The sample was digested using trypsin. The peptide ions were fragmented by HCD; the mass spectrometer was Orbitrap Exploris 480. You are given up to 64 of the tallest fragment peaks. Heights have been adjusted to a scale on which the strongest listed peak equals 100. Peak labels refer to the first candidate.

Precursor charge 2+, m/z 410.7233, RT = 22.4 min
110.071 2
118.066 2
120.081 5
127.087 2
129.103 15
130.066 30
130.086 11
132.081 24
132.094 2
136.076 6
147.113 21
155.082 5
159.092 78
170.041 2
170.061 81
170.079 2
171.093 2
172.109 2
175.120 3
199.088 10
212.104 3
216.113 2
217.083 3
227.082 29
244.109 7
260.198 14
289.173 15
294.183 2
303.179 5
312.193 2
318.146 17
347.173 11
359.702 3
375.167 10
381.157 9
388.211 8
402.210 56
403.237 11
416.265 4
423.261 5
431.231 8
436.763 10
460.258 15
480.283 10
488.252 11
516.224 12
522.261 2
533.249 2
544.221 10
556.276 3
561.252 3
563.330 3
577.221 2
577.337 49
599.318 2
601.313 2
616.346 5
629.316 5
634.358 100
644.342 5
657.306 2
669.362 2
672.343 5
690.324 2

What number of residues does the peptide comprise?
Residue count: 7.

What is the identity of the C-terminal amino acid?
It is lysine (K).

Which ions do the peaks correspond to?
147.113 y1; 260.198 y2; 423.261 y3; 480.283 y4; 577.337 y5; 289.173 y5++; 634.358 y6; 244.109 b2; 561.252 b5; 129.103 y1-H2O; 130.086 y1-NH3; 216.113 a2; 533.249 a5; 402.210 prec-NH3++; 127.087 internal GP-CO; 155.082 internal GP; 212.104 internal GPG; 318.146 internal PGY; 375.167 internal GPGY; 431.231 internal PGYI; 136.076 immonium Y; 159.092 immonium W

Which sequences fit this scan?
WGPGYIK
Confidence: 0.99
Other candidates: nothing close

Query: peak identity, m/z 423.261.
Assignment for m/z 423.261: y3, i.e. the last 3 residues (YIK), charge 1+.